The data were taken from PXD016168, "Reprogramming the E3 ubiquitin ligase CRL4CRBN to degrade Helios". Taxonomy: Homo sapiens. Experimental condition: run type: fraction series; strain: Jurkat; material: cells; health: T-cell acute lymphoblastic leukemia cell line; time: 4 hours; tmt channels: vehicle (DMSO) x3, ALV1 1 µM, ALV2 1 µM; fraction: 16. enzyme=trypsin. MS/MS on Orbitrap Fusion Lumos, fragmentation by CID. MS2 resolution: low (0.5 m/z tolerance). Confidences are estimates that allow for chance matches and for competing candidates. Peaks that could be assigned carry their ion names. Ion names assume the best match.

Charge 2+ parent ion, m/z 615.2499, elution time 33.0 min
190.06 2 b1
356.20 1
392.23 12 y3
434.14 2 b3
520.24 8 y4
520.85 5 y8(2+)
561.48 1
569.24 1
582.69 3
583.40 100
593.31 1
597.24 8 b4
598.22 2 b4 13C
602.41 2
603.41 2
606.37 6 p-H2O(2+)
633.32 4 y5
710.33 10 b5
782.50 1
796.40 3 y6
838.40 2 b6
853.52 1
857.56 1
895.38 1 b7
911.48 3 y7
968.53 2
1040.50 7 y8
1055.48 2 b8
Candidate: [+42.0106]-M[+15.9949]EDYLQGC[+57.0215]R
Reliability: 99%
Precursor error: -0.0 ppm
Share of listed intensity explained: 39%
Backbone bonds with an ion: 8 of 8
Organism: Homo sapiens
Neutral mass: 1228.485 Da
Order not fixed by the main ion series: none